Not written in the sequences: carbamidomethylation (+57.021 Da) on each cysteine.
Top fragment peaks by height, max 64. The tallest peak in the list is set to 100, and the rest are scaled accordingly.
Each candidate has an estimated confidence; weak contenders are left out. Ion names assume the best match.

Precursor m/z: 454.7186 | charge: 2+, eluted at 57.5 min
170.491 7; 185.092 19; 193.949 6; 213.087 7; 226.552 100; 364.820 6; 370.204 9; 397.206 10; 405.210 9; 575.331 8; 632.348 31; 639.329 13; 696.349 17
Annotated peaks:
185.092: a2
213.087: b2
397.206: y7 2+
575.331: y5-CH4SO
632.348: y6-CH4SO
639.329: y5
696.349: y6
Potential peptides:
* DPGGLFM(+15.99)R (prob. 90%)
PTMs: oxidation on M7
Formula: C39H61N11O12S
Error: +0.5 ppm
Intensity explained: 44%
Protein match: Polyamine aminopropyltransferase (speE, A0A7V4KDA7)
Residues: 21-28
Observed mass: 907.423 Da

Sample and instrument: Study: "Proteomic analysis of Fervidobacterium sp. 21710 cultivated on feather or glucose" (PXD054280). Proteolytic enzyme: trypsin. The mass spectrometer was Orbitrap Exploris 480.